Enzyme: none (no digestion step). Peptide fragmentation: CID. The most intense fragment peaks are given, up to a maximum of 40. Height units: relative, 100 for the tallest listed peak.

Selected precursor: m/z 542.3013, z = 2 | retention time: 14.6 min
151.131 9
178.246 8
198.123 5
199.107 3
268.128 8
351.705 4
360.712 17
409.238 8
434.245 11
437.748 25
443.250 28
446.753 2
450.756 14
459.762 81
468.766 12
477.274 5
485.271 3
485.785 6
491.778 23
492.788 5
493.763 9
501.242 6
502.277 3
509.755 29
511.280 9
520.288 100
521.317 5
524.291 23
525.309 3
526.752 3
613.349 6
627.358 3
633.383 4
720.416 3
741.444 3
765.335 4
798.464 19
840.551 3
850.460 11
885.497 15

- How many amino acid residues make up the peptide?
  Length: 9 residues.

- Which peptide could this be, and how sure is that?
  TPSGKRYKF
Match confidence: 99%

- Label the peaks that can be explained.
  199.11: b2; 268.13: b3-H2O; 434.25: y7-H2O^2; 443.25: y7^2; 450.76: b8-H2O^2; 459.76: b8^2; 491.78: y8^2; 613.35: y4; 627.36: b6; 741.44: y5; 798.46: y6; 885.50: y7